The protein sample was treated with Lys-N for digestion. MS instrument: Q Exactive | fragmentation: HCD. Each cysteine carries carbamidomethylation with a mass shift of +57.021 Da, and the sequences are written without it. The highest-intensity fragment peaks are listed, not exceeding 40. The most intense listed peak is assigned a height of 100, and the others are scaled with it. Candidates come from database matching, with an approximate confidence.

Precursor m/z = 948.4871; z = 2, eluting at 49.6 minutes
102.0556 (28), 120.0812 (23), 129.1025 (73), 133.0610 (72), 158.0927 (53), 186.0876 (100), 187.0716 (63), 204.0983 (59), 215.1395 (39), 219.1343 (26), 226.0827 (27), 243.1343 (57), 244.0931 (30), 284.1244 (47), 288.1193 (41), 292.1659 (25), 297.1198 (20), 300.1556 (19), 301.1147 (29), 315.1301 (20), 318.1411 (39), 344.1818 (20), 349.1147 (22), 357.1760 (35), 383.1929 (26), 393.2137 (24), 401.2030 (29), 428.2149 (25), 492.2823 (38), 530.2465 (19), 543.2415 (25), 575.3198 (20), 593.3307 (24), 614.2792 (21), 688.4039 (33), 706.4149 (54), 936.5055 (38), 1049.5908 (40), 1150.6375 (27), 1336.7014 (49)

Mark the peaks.
- 133.06: y1
- 204.10: y2
- 318.14: y3
- 292.17: b2
- 393.21: b3
- 492.28: b4
- 593.33: b5
- 706.41: b6
- 936.51: b8
- 1049.59: b9
- 1150.64: b10
- 1336.70: b12
- 186.09: y2-H2O
- 187.07: y2-NH3
- 301.11: y3-NH3
- 543.24: y5-NH3
- 575.32: b5-H2O
- 688.40: b6-H2O
- 215.14: internal TI
- 226.08: internal EN-H2O
- 243.13: internal EL
- 244.09: internal EN
- 288.12: internal TGE
- 297.12: internal ENA-H2O
- 300.16: internal GEL
- 315.13: internal ENA
- 344.18: internal ITE
- 357.18: internal LEN
- 401.20: internal ELTG
- 428.21: internal LENA
- 102.06: Imm-E

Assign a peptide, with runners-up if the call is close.
KYTVTITELTGELENAN - high

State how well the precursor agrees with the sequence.
Since the calculated m/z is 948.4835, the error works out to +3.8 ppm.

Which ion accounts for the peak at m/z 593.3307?
The annotation at m/z 593.3307 is b5, which stands for the first 5 residues (KYTVT), charge 1+.

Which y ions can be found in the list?
y1, y2 and y3.